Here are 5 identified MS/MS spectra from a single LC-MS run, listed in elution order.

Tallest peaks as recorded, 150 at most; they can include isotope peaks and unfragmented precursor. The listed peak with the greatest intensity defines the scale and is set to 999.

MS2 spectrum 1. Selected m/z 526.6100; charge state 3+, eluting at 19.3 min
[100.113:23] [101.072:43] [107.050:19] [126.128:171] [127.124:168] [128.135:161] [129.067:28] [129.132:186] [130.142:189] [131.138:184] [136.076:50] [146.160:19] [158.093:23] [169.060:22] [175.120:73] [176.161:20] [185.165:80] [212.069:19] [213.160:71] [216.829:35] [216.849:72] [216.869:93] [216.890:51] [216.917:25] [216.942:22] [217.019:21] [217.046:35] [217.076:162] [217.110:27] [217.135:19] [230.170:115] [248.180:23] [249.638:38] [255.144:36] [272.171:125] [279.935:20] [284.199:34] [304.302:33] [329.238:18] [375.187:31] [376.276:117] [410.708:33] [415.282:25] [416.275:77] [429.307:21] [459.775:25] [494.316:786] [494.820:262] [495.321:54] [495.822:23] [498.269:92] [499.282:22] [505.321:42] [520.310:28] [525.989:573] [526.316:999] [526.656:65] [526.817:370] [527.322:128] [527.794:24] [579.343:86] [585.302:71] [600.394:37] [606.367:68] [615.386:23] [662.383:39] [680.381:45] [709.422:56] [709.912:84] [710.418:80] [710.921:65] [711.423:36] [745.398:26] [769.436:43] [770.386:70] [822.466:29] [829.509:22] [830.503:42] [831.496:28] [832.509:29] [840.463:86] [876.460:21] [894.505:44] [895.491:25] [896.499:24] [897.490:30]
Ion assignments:
* 175.120 = y1 +R
* 272.171 = y2 +P
* 498.269 = y4 +PE
* 249.638 = y4++
* 585.302 = y5 +S
* 770.386 = y7 +GQ
* 329.238 = b1 +[TMT6plex]-V
* 416.275 = b2 +S
* 579.343 = b3 +Y
* 680.381 = b4 +T
* 158.093 = y1-NH3
* 255.144 = y2-NH3
* 662.383 = b4-H2O
* 101.072 = Q immonium
* 136.076 = Y immonium
* 230.170 = tag ion
* 126.128 = reporter ion
* 127.124 = reporter ion
* 128.135 = reporter ion
* 129.132 = reporter ion
* 130.142 = reporter ion
* 131.138 = reporter ion
Top hit: [TMT6plex]-VSYTQGQSPEPR (0.99)

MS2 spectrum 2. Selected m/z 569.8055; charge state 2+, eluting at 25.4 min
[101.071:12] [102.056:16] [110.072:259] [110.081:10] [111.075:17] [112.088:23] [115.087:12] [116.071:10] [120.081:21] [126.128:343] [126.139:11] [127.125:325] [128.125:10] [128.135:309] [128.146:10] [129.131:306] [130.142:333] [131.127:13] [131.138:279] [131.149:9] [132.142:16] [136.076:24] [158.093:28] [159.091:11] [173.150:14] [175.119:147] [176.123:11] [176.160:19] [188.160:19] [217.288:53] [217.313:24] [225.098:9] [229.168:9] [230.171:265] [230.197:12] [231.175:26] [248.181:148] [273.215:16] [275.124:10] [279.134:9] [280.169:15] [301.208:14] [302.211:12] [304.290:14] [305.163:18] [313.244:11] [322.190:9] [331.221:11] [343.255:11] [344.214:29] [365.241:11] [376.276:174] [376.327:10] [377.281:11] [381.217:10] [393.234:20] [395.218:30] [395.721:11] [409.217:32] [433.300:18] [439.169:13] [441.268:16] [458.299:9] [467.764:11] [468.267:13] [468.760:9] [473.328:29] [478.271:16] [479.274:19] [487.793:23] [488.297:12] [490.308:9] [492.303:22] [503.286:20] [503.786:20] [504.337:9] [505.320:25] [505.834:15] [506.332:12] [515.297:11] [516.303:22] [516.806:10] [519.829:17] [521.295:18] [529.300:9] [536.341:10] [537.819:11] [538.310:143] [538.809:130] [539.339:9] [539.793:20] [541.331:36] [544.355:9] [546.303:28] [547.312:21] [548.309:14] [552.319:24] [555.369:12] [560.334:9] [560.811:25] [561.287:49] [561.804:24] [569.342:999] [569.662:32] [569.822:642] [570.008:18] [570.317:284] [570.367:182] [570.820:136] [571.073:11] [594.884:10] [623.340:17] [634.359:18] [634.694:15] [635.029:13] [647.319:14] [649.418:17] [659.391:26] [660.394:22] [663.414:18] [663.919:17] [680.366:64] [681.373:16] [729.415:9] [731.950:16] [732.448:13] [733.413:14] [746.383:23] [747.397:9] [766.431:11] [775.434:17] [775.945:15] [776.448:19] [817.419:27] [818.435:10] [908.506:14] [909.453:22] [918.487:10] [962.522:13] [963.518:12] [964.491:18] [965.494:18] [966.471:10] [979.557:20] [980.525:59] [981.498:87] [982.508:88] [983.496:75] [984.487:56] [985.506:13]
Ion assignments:
* 175.119 = y1 +R
* 322.190 = y2 +F
* 746.383 = y6
* 393.234 = b1 +[TMT6plex]-Y
* 492.303 = b2 +V
* 623.340 = b3 +M
* 680.366 = b4 +G
* 817.419 = b5 +H
* 409.217 = b5++
* 964.491 = b6 +F
* 158.093 = y1-NH3
* 305.163 = y2-NH3
* 365.241 = a1
* 561.287 = precursor-NH3++
* 110.072 = H immonium
* 112.088 = R-NH3 immonium
* 120.081 = F immonium
* 136.076 = Y immonium
* 230.171 = tag ion
* 126.128 = reporter ion
* 127.125 = reporter ion
* 128.125 = reporter ion
* 128.135 = reporter ion
* 129.131 = reporter ion
* 130.142 = reporter ion
* 131.138 = reporter ion
* 131.149 = reporter ion
* 111.075 = H immonium iso1
* 132.142 = reporter ion iso1
* 176.123 = y1 iso1
* 231.175 = tag ion iso1
* 681.373 = b4 iso1
* 965.494 = b6 iso1
Top hit: [TMT6plex]-YVMGHFR (0.99)

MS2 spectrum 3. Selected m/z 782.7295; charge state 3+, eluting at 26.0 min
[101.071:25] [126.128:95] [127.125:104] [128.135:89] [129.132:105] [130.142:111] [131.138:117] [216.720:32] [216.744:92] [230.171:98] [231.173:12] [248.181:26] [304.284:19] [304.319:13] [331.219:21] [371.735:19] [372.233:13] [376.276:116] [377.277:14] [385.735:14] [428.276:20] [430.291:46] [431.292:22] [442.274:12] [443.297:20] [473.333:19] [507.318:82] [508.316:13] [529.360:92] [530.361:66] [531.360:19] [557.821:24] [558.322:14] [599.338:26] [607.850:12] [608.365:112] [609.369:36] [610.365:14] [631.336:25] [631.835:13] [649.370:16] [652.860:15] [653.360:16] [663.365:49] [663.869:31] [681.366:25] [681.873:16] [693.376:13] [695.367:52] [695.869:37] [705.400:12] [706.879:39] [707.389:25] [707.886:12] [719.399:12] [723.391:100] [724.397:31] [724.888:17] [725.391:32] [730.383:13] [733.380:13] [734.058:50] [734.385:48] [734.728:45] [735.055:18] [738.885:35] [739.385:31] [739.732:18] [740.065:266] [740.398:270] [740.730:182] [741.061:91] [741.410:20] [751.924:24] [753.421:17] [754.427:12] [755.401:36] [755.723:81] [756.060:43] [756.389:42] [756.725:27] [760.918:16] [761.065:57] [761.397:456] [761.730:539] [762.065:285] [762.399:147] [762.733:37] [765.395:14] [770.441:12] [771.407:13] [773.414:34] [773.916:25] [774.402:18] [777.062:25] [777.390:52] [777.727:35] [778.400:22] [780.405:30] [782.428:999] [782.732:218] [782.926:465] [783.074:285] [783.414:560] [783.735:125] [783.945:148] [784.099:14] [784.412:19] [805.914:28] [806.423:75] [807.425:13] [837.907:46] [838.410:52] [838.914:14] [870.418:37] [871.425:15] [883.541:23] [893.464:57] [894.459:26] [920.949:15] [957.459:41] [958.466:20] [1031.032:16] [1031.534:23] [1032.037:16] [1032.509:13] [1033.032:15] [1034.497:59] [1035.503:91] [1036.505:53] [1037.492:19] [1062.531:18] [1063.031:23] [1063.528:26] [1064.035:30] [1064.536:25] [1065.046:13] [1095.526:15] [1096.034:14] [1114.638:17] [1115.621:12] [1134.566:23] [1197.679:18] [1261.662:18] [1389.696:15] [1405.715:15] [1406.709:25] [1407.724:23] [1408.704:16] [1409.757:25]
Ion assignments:
* 376.276 = y1 +K[TMT6plex]
* 507.318 = y2 +M
* 608.365 = y3 +T
* 723.391 = y4 +D
* 870.418 = y5 +M[Oxidation]
* 957.459 = y6 +S
* 838.410 = y13++
* 443.297 = b2 +[TMT6plex]-GR
* 770.441 = b5 +PMV
* 385.735 = b5++
* 883.541 = b6 +I
* 442.274 = b6++
* 1114.638 = b9 +SSG
* 557.821 = b9++
* 1261.662 = b10 +M[Oxidation]
* 631.336 = b10++
* 1389.696 = b11 +Q
* 695.367 = b11++
* 738.885 = b12++ +S
* 893.464 = y6-CH4SO
* 753.421 = b5-NH3
* 761.397 = precursor-CH4SO+++
* 777.062 = precursor-NH3+++
* 782.732 = precursor+++
* 101.071 = Q immonium
* 230.171 = tag ion
* 126.128 = reporter ion
* 127.125 = reporter ion
* 128.135 = reporter ion
* 129.132 = reporter ion
* 130.142 = reporter ion
* 131.138 = reporter ion
* 231.173 = tag ion iso1
* 377.277 = y1 iso1
* 558.322 = b9++ iso1
* 609.369 = y3 iso1
* 631.835 = b10++ iso1
* 695.869 = b11++ iso1
* 724.397 = y4 iso1
* 739.385 = b12++ iso1
* 754.427 = b5-NH3 iso1
* 761.730 = precursor-CH4SO+++ iso1
* 762.065 = precursor-CH4SO+++ iso2
* 762.399 = precursor-CH4SO+++ iso3
* 838.914 = y13++ iso1
* 871.425 = y5 iso1
* 958.466 = y6 iso1
Top hit: [TMT6plex]-GRPMVISSGM[Oxidation]QSM[Oxidation]DTMK[TMT6plex] (0.99)

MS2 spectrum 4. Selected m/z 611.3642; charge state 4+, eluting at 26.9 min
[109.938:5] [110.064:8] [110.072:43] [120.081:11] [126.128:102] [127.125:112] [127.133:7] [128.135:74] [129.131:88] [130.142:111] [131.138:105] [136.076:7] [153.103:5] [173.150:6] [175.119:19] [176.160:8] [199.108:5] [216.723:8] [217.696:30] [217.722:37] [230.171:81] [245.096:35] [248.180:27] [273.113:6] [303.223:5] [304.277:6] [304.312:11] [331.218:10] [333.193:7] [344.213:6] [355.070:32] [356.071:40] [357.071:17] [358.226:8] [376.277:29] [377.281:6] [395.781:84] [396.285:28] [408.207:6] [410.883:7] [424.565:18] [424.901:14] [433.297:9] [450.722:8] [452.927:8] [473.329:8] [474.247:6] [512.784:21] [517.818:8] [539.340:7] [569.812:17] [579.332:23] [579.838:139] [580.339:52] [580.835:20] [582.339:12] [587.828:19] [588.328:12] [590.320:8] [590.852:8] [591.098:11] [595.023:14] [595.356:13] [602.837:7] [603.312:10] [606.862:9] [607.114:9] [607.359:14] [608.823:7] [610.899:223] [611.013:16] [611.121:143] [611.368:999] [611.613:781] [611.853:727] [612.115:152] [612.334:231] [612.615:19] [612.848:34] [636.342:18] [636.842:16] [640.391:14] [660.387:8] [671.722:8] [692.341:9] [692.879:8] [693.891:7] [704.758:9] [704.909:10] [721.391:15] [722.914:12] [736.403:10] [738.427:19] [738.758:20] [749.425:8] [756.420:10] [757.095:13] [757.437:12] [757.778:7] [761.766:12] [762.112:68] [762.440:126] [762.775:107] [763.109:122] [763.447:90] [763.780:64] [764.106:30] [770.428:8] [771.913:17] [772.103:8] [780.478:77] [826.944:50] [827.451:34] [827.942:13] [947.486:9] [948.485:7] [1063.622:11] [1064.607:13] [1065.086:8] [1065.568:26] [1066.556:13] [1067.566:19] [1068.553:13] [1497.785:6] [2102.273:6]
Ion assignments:
* 376.277 = y1 +K[TMT6plex]
* 395.781 = y3++ +GK[TMT6plex]
* 517.818 = y5++ +ED
* 582.339 = y6++ +E
* 595.023 = y9+++ +YK[TMT6plex]V
* 671.722 = y11+++ +TE
* 331.218 = b1 +[TMT6plex]-T
* 660.387 = b4 +VTE
* 590.852 = b6++ +YK[TMT6plex]
* 640.391 = b7++ +V
* 704.909 = b8++ +E
* 826.944 = b10++ +ED
* 303.223 = a1
* 606.862 = precursor-H2O++++
* 607.114 = precursor-NH3++++
* 136.076 = Y immonium
* 230.171 = tag ion
* 126.128 = reporter ion
* 127.125 = reporter ion
* 127.133 = reporter ion
* 128.135 = reporter ion
* 129.131 = reporter ion
* 130.142 = reporter ion
* 131.138 = reporter ion
* 377.281 = y1 iso1
* 396.285 = y3++ iso1
* 595.356 = y9+++ iso1
* 827.451 = b10++ iso1
Top hit: [TMT6plex]-TVTEYK[TMT6plex]VEEDGK[TMT6plex]K[TMT6plex] (0.98)

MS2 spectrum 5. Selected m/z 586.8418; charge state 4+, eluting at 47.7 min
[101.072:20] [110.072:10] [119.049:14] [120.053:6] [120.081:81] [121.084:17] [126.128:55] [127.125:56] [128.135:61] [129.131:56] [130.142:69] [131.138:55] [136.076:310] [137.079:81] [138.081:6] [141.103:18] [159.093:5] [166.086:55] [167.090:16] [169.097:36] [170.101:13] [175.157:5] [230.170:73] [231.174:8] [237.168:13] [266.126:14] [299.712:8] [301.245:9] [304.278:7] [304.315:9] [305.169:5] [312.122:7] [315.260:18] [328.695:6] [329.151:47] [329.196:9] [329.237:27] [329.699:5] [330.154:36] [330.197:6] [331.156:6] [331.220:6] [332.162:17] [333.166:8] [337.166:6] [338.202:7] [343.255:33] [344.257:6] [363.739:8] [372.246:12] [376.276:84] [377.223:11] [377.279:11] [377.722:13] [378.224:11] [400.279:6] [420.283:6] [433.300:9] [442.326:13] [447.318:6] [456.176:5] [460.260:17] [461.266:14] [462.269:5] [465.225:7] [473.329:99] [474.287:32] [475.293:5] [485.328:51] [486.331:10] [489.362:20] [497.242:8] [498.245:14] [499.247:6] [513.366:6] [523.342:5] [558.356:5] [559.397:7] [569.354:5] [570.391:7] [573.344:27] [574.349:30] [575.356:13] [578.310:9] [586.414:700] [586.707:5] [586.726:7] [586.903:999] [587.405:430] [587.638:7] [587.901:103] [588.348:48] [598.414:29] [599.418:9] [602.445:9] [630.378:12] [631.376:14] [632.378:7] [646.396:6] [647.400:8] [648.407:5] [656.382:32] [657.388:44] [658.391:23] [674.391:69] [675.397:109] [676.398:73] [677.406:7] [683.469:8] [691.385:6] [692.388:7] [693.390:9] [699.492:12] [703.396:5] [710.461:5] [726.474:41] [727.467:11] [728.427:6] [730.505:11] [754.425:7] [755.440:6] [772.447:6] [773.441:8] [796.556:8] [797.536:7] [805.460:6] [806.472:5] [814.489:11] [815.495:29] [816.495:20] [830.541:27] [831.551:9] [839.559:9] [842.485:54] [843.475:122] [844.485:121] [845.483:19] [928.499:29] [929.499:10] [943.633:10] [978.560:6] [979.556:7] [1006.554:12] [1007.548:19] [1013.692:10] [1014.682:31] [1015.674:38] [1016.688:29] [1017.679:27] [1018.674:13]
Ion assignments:
* 376.276 = y1 +K[TMT6plex]
* 473.329 = y2 +P
* 237.168 = y2++
* 928.499 = y6
* 372.246 = b2 +[TMT6plex]-AA
* 485.328 = b3 +L
* 598.414 = b4 +L
* 726.474 = b5 +Q
* 839.559 = b6 +L
* 101.072 = Q immonium
* 110.072 = H immonium
* 230.170 = tag ion
* 126.128 = reporter ion
* 127.125 = reporter ion
* 128.135 = reporter ion
* 129.131 = reporter ion
* 130.142 = reporter ion
* 131.138 = reporter ion
* 231.174 = tag ion iso1
* 377.279 = y1 iso1
* 486.331 = b3 iso1
* 599.418 = b4 iso1
* 929.499 = y6 iso1
Top hit: [TMT6plex]-AALLQLLAQHQPQDDPK[TMT6plex] (0.99)
Probable co-eluting peptide: [TMT6plex]-TELTPAYF [z=2] - y1 166.086, y2 329.151, b2 460.260, y4 497.242, b3 573.344, b4 674.391, b6 842.485

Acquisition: organism=Rattus norvegicus. Recorded for this sample: material: adenohypophysis; multiplexed conditions: negative control and GnRH (gonadorelin) treated. Protease: trypsin. Data were collected with HCD fragmentation on Q Exactive HF.